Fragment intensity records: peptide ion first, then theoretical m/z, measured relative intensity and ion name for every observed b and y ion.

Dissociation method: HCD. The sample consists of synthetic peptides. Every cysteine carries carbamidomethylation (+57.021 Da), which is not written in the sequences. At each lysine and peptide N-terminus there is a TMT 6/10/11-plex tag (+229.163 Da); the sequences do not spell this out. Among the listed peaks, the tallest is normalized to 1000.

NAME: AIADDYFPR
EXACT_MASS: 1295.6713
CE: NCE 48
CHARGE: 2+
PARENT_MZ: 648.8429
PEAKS
[175.1190,525] [y1]
[272.1717,550] [y2]
[301.2073,1000] [b1]
[414.2914,400] [b2]
[419.2401,88] [y3]
[485.3285,150] [b3]
[582.3035,387] [y4]
[600.3555,288] [b4]
[697.3304,88] [y5]
[715.3824,625] [b5]
[878.4457,25] [b6]
END

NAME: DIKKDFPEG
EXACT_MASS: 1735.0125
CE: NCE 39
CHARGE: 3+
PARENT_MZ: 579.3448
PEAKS
[205.0819,105] [y2]
[302.1347,1000] [y3]
[345.1971,895] [b1]
[408.2732,105] [b3 2+]
[449.2031,211] [y4]
[458.2812,158] [b2]
[639.8765,263] [y7 2+]
[644.4156,421] [b5 2+]
[696.4186,211] [y8 2+]
[921.4879,53] [y6]
END

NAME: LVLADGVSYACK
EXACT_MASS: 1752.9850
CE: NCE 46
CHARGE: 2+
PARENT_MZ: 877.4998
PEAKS
[343.2543,1000] [b1]
[376.2757,200] [y1]
[442.3227,590] [b2]
[536.3064,150] [y2]
[555.4067,240] [b3]
[607.3435,120] [y3]
[626.4438,70] [b4]
[741.4708,220] [b5]
[770.4068,30] [y4]
[798.4922,130] [b6]
[857.4388,60] [y5]
[897.5607,30] [b7]
[984.5927,20] [b8]
[1013.5287,30] [y7]
END

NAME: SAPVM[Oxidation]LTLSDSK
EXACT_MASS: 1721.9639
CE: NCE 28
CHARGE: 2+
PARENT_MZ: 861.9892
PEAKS
[317.2022,213] [b1]
[376.2757,128] [y1]
[388.2393,787] [b2]
[463.3078,1000] [y2]
[485.2921,43] [b3]
[578.3347,128] [y3]
[584.3605,149] [b4]
[665.3668,234] [y4]
[668.3732,106] [y10 2+]
[703.8918,128] [y11 2+]
[731.3959,85] [b5]
[778.4508,149] [y5]
[844.4800,85] [b6]
[879.4985,213] [y6]
[945.5276,43] [b7]
[992.5825,85] [y7]
[1058.6117,64] [b8]
[1139.6179,64] [y8]
[1145.6438,21] [b9]
[1260.6707,319] [b10]
[1335.7391,277] [y10]
[1347.7028,43] [b11]
[1406.7762,64] [y11]
END

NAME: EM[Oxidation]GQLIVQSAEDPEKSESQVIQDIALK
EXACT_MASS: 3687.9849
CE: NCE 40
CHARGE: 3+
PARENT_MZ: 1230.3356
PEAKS
[359.2128,400] [b1]
[376.2757,890] [y1]
[489.3598,550] [y2]
[506.2482,70] [b2]
[560.3969,630] [y3]
[563.2697,60] [b3]
[673.4810,630] [y4]
[691.3282,310] [b4]
[788.5079,260] [y5]
[804.4123,360] [b5]
[916.5665,300] [y6]
[917.4964,320] [b6]
[959.0747,150] [y13 2+]
[1016.5648,180] [b7]
[1023.5960,30] [y14 2+]
[1029.6505,280] [y7]
[1072.1223,1000] [y15 2+]
[1128.7190,110] [y8]
[1129.6359,90] [y16 2+]
[1144.6234,70] [b8]
[1194.1571,40] [y17 2+]
[1229.6757,160] [y18 2+]
[1231.6554,30] [b9]
[1256.7776,50] [y9]
[1273.1917,40] [y19 2+]
[1281.1439,30] [b19 2+]
[1302.6925,20] [b10]
[1330.6781,30] [b20 2+]
[1343.8096,110] [y10]
[1386.7552,50] [y21 2+]
[1472.8522,40] [y11]
[1546.7621,60] [b12]
[1559.8842,70] [y12]
END

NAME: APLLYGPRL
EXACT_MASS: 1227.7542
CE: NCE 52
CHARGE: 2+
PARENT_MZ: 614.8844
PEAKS
[132.1019,10] [y1]
[288.2030,20] [y2]
[301.2073,1000] [b1]
[385.2558,60] [y3]
[398.2601,300] [b2]
[442.2773,70] [y4]
[511.3441,570] [b3]
[605.3406,90] [y5]
[624.4282,170] [b4]
[718.4246,60] [y6]
[787.4915,20] [b5]
[831.5087,20] [y7]
[928.5615,40] [y8]
END

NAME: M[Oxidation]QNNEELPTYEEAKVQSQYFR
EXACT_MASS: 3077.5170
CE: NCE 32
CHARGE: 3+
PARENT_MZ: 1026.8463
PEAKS
[175.1190,571] [y1]
[377.2056,286] [b1]
[485.2507,143] [y3]
[642.8668,143] [y8 2+]
[678.3853,714] [y9 2+]
[700.3413,286] [y5]
[742.9066,571] [y10 2+]
[828.3999,286] [y6]
[862.3926,143] [b5]
[888.9595,143] [y12 2+]
[927.4683,857] [y7]
[988.0098,1000] [y14 2+]
[1044.5518,714] [y15 2+]
[1076.5353,143] [b14 2+]
[1104.5193,571] [b7]
[1109.0731,143] [y16 2+]
[1287.6373,143] [y19 2+]
END

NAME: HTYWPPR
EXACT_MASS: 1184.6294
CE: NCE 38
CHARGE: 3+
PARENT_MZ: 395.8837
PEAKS
[175.1190,1000] [y1]
[184.1182,120] [b1 2+]
[185.1159,50] [y3 2+]
[234.6420,80] [b2 2+]
[272.1717,370] [y2]
[367.2291,580] [b1]
[369.2245,830] [y3]
[468.2768,420] [b2]
[555.3038,270] [y4]
[631.3401,130] [b3]
[718.3671,40] [y5]
END

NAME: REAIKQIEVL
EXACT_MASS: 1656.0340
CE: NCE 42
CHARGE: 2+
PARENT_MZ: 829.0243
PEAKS
[132.1019,30] [y1]
[231.1703,120] [y2]
[386.2713,440] [b1]
[473.2970,50] [y4]
[515.3139,200] [b2]
[528.8502,360] [b5 2+]
[571.8710,70] [y8 2+]
[586.3510,120] [b3]
[592.8794,940] [b6 2+]
[649.4214,440] [b7 2+]
[699.4351,200] [b4]
[713.9427,1000] [b8 2+]
[763.4769,130] [b9 2+]
[958.6135,100] [y6]
[1271.7772,130] [y9]
END

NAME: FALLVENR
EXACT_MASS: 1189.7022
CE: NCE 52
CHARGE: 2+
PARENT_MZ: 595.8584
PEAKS
[175.1190,500] [y1]
[289.1619,420] [y2]
[377.2386,550] [b1]
[418.2045,50] [y3]
[448.2757,1000] [b2]
[517.2729,20] [y4]
[561.3598,700] [b3]
[630.3569,40] [y5]
[674.4438,180] [b4]
[743.4410,30] [y6]
[814.4781,20] [y7]
END

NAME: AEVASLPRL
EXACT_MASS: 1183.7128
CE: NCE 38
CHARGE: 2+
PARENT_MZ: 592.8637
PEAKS
[301.2073,364] [b1]
[385.2558,227] [y3]
[430.2499,500] [b2]
[498.3398,91] [y4]
[527.3163,318] [b8 2+]
[529.3184,273] [b3]
[585.3719,91] [y5]
[600.3555,364] [b4]
[656.4090,182] [y6]
[687.3875,1000] [b5]
[755.4774,318] [y7]
[800.4716,409] [b6]
[884.5200,182] [y8]
END

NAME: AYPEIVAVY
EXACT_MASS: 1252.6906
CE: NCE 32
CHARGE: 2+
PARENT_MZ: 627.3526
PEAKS
[182.0812,50] [y1]
[281.1496,60] [y2]
[301.2073,10] [b1]
[464.2707,80] [b2]
[690.3660,520] [b4]
[803.4501,1000] [b5]
[902.5185,220] [b6]
[973.5556,350] [b7]
[1072.6240,20] [b8]
END

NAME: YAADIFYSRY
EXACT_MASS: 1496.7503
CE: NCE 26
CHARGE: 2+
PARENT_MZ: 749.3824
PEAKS
[182.0812,10] [y1]
[338.1823,30] [y2]
[393.2336,220] [b1]
[425.2143,40] [y3]
[464.2707,140] [b2]
[535.3077,80] [b3]
[588.2776,30] [y4]
[650.3347,1000] [b4]
[658.8455,360] [b9 2+]
[735.3461,80] [y5]
[763.4188,270] [b5]
[848.4301,690] [y6]
[910.4872,250] [b6]
[963.4570,60] [y7]
[1034.4941,80] [y8]
[1073.5505,90] [b7]
[1105.5312,190] [y9]
[1160.5825,40] [b8]
END

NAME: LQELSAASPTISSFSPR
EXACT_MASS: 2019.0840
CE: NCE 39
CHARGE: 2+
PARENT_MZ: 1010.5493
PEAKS
[175.1190,160] [y1]
[272.1717,360] [y2]
[343.2543,990] [b1]
[359.2037,150] [y3]
[471.3128,660] [b2]
[506.2722,120] [y4]
[593.3042,130] [y5]
[600.3555,1000] [b3]
[680.3362,200] [y6]
[713.4395,450] [b4]
[793.4203,100] [y7]
[800.4716,400] [b5]
[871.5087,340] [b6]
[894.4680,20] [y8]
[942.5458,490] [b7]
[991.5208,380] [y9]
[1029.5778,410] [b8]
[1078.5527,320] [y10]
[1149.5898,270] [y11]
[1220.6270,280] [y12]
[1227.6782,90] [b10]
[1307.6591,530] [y13]
[1340.7623,30] [b11]
[1420.7430,340] [y14]
[1427.7943,20] [b12]
[1549.7856,180] [y15]
[1677.8442,140] [y16]
[1845.9796,40] [b16]
END